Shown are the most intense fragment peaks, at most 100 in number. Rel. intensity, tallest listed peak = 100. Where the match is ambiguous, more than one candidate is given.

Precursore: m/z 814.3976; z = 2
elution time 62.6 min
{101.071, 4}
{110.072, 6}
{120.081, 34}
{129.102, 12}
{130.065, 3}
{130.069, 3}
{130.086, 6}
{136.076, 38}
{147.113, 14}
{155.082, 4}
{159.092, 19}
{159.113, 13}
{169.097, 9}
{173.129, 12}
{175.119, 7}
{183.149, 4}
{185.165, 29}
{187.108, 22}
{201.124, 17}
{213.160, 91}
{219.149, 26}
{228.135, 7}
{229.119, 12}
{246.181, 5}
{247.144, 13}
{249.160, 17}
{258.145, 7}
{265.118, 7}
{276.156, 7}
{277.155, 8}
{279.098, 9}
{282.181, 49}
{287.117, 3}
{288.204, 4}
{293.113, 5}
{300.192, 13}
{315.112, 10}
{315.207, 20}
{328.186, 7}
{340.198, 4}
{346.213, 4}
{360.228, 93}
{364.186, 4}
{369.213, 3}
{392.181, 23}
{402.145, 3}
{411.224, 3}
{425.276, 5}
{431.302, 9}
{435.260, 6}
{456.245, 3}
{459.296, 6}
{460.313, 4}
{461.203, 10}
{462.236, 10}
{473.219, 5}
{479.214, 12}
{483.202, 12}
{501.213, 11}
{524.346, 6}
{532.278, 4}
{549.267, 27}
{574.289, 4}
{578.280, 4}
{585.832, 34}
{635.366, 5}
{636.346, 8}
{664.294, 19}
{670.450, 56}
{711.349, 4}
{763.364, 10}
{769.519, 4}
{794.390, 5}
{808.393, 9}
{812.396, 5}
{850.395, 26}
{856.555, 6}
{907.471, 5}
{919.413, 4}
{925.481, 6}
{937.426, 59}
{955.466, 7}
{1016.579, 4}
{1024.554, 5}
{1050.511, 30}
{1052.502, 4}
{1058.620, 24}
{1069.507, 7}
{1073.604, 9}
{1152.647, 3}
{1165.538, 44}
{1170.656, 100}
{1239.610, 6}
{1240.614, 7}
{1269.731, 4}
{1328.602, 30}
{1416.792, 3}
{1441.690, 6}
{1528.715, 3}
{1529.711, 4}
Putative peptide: VSLYDLSSVDSWEK (almost certain, 99%)
PTMs: none; Molecular formula: C73H110N16O26; Monoisotopic mass: 1626.7777 Da; Bond coverage: 13 of 13; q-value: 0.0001; Protein: Transient receptor potential cation channel subfamily V member 2 (Trpv2, Q9WTR1); Position in protein: 335-348; Precursor neutral mass: 1626.781 Da; Residues whose order the peaks leave open: none
Explained peaks:
m/z 129.102: y1-H2O
m/z 130.086: y1-NH3
m/z 136.076: immonium Y
m/z 147.113: y1
m/z 159.092: immonium W
m/z 159.113: a2
m/z 169.097: b2-H2O
m/z 187.108: b2
m/z 258.145: y2-H2O
m/z 276.156: y2
m/z 282.181: b3-H2O
m/z 300.192: b3
m/z 364.186: internal SLY
m/z 392.181: internal LYD
m/z 462.236: y3
m/z 479.214: internal SLYD
m/z 549.267: y4
m/z 578.280: b5
m/z 664.294: y5
m/z 763.364: y6
m/z 850.395: y7
m/z 919.413: y8-H2O
m/z 937.426: y8
m/z 1050.511: y9
m/z 1165.538: y10
m/z 1328.602: y11
m/z 1441.690: y12
m/z 1528.715: y13
m/z 1529.711: y13 13C

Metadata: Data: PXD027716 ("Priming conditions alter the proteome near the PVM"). Sample species: Mus musculus. Conditions of this sample: strain: T. gondii ME49 expressing GFP and luciferase; material: bone marrow-derived dendritic cells; treatment: Toxoplasma gondii infection; time: 2 h post-infection. Cleaved with trypsin. Note that the data were acquired on Q Exactive HF with HCD fragmentation.